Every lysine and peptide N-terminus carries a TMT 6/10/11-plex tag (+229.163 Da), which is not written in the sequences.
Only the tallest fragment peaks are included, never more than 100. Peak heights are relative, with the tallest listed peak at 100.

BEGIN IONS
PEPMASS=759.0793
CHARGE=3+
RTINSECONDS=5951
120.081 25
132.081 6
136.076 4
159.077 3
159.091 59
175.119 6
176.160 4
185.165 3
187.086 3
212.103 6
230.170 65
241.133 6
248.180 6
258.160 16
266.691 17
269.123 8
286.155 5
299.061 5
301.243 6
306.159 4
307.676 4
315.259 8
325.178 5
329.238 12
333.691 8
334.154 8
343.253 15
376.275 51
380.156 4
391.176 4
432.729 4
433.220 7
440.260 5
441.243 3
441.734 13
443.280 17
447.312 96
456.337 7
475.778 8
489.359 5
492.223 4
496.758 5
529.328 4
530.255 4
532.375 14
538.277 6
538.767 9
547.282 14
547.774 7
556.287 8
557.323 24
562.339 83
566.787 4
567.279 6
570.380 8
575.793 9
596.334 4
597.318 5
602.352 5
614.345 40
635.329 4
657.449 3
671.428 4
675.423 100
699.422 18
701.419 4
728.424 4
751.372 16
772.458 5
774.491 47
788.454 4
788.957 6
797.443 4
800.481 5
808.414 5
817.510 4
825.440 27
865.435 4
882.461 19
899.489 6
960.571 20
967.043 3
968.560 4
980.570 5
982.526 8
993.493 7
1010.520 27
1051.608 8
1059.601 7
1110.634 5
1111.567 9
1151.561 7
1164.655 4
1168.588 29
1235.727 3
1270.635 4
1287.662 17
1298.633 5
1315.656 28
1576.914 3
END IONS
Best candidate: VNNGPNGQTGFWVIDAK - very strong
Backbone bonds with an ion: 15 of 16
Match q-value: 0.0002
Protein match: Sterol carrier protein 2 (ScpX, Q9VJ43)
Position in protein: 454-470
Organism: Drosophila melanogaster
Order not shown by the fragments: P5-N6
Ions assigned: 376.275 (y1) | 447.312 (y2) | 562.339 (y3) | 675.423 (y4) | 774.491 (y5) | 960.571 (y6) | 1164.655 (y8) | 329.238 (b1) | 443.280 (b2) | 557.323 (b3) | 614.345 (b4) | 825.440 (b6) | 882.461 (b7) | 1010.520 (b8) | 1111.567 (b9) | 1168.588 (b10) | 1315.656 (b11) | 596.334 (b4-H2O) | 597.318 (b4-NH3) | 808.414 (b6-NH3) | 865.435 (b7-NH3) | 993.493 (b8-NH3) | 1151.561 (b10-NH3) | 1298.633 (b11-NH3) | 301.243 (a1) | 529.328 (a3) | 797.443 (a6) | 982.526 (a8) | 1287.662 (a11) | 159.077 (internal TG) | 212.103 (internal PN) | 258.160 (internal WV-CO) | 269.123 (internal NGP) | 286.155 (internal WV) | 306.159 (internal FW-CO) | 334.154 (internal FW) | 391.176 (internal GFW) | 433.220 (internal FWV) | 492.223 (internal TGFW) | 120.081 (imm(F)) | 159.091 (imm(W)) | 230.170 (cleaved tag)

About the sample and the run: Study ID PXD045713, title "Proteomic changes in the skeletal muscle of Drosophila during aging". The sample was taken from Drosophila melanogaster. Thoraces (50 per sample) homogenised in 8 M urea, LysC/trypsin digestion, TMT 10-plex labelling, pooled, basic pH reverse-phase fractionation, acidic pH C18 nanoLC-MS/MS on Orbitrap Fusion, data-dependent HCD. Sample details: run type: fraction series; strain: w1118; material: thorax (skeletal muscle), male; mixed conditions: age 1 week and 8 weeks; fraction: 2. For digestion, trypsin was used. For these measurements the instrument was Orbitrap Fusion and fragmentation was done by HCD.